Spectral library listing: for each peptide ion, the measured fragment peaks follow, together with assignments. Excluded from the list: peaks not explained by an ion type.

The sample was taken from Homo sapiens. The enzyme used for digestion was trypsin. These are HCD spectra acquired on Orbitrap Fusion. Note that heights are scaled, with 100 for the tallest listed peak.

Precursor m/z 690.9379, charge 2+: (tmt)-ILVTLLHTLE
110.071=65 "imm H"
187.144=8 "int TL-CO"
215.139=7 "int TL"
221.103=7 "int HT-H2O"
230.170=9 "cleaved tag"
239.114=14 "int HT"
251.150=3 "int LH"
315.259=4 "a1"
334.187=3 "int LHT-H2O"
343.254=9 "b1"
352.198=4 "int LHT"
456.338=8 "b2"
481.240=15 "y4-H2O"
499.251=12 "y4"
510.344=30 "b7++"
551.863=35 "b8-H2O++"
555.407=13 "b3"
560.868=30 "b8++"
608.405=5 "b9-H2O++"
617.411=4 "b9++"
638.444=11 "b4-H2O"
656.455=35 "b4"
681.932=25 "parent-H2O++"
741.545=5 "a5"
751.528=17 "b5-H2O"
769.539=69 "b5"
854.628=6 "a6"
882.623=100 "b6"
Match probability: 0.99

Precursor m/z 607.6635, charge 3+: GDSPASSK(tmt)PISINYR
173.056=7 "b2"
175.119=10 "y1"
230.170=45 "cleaved tag"
514.321=8 "int SSK(tmt)-H2O"
532.329=11 "int SSK(tmt)"
603.367=8 "int ASSK(tmt)"
610.370=11 "y8++"
652.342=18 "y5"
653.888=18 "y9++"
697.404=41 "y10++"
732.923=26 "y11++"
733.425=26 "y11++ iso1"
765.427=7 "y6"
781.450=30 "y12++"
862.479=100 "y7"
Match probability: 0.99